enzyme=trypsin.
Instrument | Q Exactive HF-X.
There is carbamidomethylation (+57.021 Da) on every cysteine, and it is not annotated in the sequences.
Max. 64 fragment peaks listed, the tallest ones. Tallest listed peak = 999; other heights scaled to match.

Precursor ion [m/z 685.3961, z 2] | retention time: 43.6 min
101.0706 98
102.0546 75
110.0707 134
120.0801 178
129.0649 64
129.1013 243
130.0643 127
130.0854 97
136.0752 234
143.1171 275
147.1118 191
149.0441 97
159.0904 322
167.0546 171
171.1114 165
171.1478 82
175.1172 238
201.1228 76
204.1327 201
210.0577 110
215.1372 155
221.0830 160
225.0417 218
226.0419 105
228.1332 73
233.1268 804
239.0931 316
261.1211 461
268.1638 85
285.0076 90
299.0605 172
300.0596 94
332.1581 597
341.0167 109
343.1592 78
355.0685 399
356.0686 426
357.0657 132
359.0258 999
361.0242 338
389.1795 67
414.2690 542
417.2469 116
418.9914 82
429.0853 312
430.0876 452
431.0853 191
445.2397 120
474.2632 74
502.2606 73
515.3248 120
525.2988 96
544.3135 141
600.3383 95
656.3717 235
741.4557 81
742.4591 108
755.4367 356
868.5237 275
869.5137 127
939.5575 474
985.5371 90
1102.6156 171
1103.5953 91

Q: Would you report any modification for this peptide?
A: Modifications to report: none.

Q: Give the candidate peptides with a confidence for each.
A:
- GLPYAIVNQPLGK: 0.99

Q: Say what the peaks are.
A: [(101.0706, "imm. Q"), (129.1013, "y1-H2O+"), (130.0854, "y1-NH3+"), (136.0752, "imm. Y"), (143.1171, "a2+"), (147.1118, "y1+"), (171.1114, "b2+"), (204.1327, "y2+"), (268.1638, "b3+"), (332.1581, "internal-PYA"), (414.2690, "y4+"), (445.2397, "internal-LPYA"), (502.2606, "b5+"), (525.2988, "y5-NH3+"), (544.3135, "internal-PYAIV"), (600.3383, "y11++"), (656.3717, "y6+"), (755.4367, "y7+"), (868.5237, "y8+"), (939.5575, "y9+"), (1102.6156, "y10+")]

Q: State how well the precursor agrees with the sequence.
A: Theoretical m/z = 685.3955, thus error = +0.8 ppm.